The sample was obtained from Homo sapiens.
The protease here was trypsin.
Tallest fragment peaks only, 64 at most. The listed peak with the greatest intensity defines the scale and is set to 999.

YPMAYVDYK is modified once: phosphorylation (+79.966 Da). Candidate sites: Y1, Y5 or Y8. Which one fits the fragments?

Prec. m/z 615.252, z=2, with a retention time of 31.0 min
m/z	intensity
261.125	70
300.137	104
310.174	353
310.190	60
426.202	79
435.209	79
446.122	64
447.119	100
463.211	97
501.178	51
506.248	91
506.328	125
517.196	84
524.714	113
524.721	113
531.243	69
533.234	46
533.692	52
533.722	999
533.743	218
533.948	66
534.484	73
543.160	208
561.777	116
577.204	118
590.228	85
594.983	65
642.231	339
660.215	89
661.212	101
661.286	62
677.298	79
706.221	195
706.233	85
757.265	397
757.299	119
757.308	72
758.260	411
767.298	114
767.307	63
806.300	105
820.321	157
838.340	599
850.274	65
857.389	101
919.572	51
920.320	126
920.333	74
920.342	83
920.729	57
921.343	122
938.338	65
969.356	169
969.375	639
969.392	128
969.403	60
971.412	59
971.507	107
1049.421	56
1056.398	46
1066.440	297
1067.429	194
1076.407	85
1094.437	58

Result: site Y5, YPMAY[Phospho]VDYK. Fits Y5, not Y8: y2 at 310.174, b5 at 706.233 and b7 at 920.320. On the basis of y8(2+) at 533.722, y6 at 838.340 and y7 at 969.375, the site that fits is Y5, not Y1.

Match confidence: 99%
Fragment matches: 261.125 (b2), 300.137 (internal-PMA), 310.174 (y2), 524.714 (y8-18(2+)), 533.722 (y8(2+)), 706.233 (b5), 757.265 (internal-PMAY[Phospho]VD), 767.298 (y5), 820.321 (y6-18), 838.340 (y6), 920.320 (b7), 969.375 (y7), 1049.421 (y8-17), 1066.440 (y8)